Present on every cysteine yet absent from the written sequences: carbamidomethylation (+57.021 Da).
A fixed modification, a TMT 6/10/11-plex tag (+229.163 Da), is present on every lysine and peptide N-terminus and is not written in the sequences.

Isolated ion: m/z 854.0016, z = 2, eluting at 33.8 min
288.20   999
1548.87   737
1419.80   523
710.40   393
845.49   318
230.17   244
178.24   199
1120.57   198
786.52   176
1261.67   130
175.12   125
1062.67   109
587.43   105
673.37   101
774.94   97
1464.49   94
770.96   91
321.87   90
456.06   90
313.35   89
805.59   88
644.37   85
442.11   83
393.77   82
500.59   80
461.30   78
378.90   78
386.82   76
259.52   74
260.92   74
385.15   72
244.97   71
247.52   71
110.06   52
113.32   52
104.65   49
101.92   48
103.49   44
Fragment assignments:
* 175.12 = y1
* 288.20 = y2
* 1120.57 = y9
* 587.43 = b1
* 786.52 = b3
* 1062.67 = b5
* 1419.80 = b8
* 710.40 = b8 2+
* 644.37 = b7-NH3 2+
* 845.49 = prec-NH3 2+
* 230.17 = intact tag
Interpretation: KAQYLQNDIR
Chance of being right: 0.98
Mods: only the fixed ones; Chemical formula: C70[13C]8H129N19[15N]2O21; Monoisotopic mass: 1705.9881 Da; Backbone bonds with an ion: 5 of 9; Taxon: Felis catus; Neutral mass: 1705.989 Da; Residues the ladder does not order: A2-Q3, Y4-L5, Q6-D8

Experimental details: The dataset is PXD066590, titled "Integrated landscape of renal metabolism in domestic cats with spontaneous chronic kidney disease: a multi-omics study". The specimen is from Felis catus. Recorded for this sample: material: kidney cortex. Digested with trypsin. Instrument used: Orbitrap Fusion Lumos.